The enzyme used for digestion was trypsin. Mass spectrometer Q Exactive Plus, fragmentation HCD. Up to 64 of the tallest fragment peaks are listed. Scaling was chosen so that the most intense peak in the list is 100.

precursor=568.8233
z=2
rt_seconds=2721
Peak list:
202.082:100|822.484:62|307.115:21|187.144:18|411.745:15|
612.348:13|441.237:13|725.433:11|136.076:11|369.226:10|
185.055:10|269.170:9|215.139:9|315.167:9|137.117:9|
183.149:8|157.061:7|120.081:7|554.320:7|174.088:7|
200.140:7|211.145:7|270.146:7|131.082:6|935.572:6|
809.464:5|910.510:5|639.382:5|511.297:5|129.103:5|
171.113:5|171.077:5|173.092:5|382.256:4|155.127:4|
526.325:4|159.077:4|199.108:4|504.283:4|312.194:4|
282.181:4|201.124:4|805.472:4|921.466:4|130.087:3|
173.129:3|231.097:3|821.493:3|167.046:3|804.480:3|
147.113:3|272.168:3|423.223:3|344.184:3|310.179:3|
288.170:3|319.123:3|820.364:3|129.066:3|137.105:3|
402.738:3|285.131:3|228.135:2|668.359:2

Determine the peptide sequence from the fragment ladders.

Taking the precursor at m/z 568.8233 with its charge of 2+, we get a neutral mass of 1135.632 Da.

y series | from C-terminus | start H2O + H+ (19.018):
y1 155.127: +136.109 = K(+8.01)
y2 269.170: +114.043 = N
y3 382.256: +113.086 = L/I
y4 511.297: +129.041 = E
y5 612.348: +101.051 = T
y6 725.433: +113.085 = L/I
y7 822.484: +97.051 = P
y8 935.572: +113.088 = L/I
Last y ion to whole peptide (MH+): 201.07 = a gap, perhaps N + S

b series, reading in from the N-terminus, initial value a proton (1.007):
b2 202.082: +201.075 = a gap, perhaps N + S
b3 315.167: +113.085 = L/I

Partial sequence: {201.075}LPLTELNK[Label:13C(6)15N(2)]. L = Leu or Ile.

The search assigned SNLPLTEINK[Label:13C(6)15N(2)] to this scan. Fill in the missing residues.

201.075: SN, 201.075 by calculation
Calculated mass 1135.633 Da; observed 1135.632 Da.

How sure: 0.99
Fragment annotation: 155.127: y1, 269.170: y2, 382.256: y3, 511.297: y4, 612.348: y5, 725.433: y6, 822.484: y7, 411.745: y7(2+), 935.572: y8, 202.082: b2, 315.167: b3, 137.117: y1-18, 804.480: y7-18, 402.738: y7-18(2+), 185.055: b2-17, 174.088: a2, 183.149: internal LP-28, 187.144: internal LT-28, 200.140: internal NL-28, 211.145: internal LP, 215.139: internal LT, 228.135: internal NL, 231.097: internal TE, 312.194: internal PLT, 344.184: internal LTE, 441.237: internal PLTE, 554.320: internal PLTEI, 668.359: internal PLTEIN